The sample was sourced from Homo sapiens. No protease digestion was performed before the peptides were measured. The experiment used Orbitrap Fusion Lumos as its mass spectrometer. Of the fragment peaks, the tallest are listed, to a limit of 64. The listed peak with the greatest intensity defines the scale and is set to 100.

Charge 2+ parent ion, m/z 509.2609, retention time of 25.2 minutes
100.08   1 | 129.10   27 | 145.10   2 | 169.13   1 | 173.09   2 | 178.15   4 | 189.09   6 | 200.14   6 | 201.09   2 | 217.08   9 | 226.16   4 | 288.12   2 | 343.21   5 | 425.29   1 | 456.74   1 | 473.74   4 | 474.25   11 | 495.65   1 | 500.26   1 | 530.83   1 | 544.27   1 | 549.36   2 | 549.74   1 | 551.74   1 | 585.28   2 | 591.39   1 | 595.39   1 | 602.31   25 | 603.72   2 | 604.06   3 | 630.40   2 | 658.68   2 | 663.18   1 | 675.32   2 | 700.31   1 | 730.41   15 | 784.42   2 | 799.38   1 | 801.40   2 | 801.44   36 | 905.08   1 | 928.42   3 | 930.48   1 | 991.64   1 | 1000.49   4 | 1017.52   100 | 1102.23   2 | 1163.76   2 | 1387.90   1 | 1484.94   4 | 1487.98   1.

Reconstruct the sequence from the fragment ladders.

The uncharged mass of the precursor at m/z 509.2609 (2+) is 1016.507 Da.

y series, read from the C-terminus, starting from water plus a proton (19.018):
y? 343.21: +324.19 = an unresolved gap
y? 474.25: +131.04 = M
y? 602.31: +128.06 = Q
y? 730.41: +128.10 = K
y? 801.44: +71.03 = A
y? 930.48: +129.04 = E
The gap from the last y ion to the whole peptide (MH+) is 87.03, which corresponds to S

b series, read from the N-terminus, beginning at a proton (1.007):
b2 217.08: +216.07 = a mass that would fit D + T, or E + S
b3 288.12: +71.04 = A
b5 544.27: +256.15 = a mass that would fit K + Q
b6 675.32: +131.05 = M
Mass difference, last b ion to MH+ minus H2O: 324.18 = an unresolved gap

Reading, N- to C-terminus: SEAKQM[gap 324.19] (unresolved stretches are given as masses).

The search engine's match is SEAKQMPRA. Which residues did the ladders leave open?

PRA weighs 324.191, for the gap of 324.19.
Its calculated mass is 1016.507 Da, and the precursor gives 1016.507.

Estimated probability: 0.99
Peak labels: 1017.52: prec, 801.44: y7, 602.31: y5, 730.41: y6, 474.25: y4, 217.08: b2, 189.09: a2, 343.21: y3, 288.12: b3, 585.28: y5-NH3, 784.42: y7-NH3, 675.32: b6, 544.27: b5, 930.48: y8, 456.74: y8-H2O(2+), 500.26: prec-H2O(2+)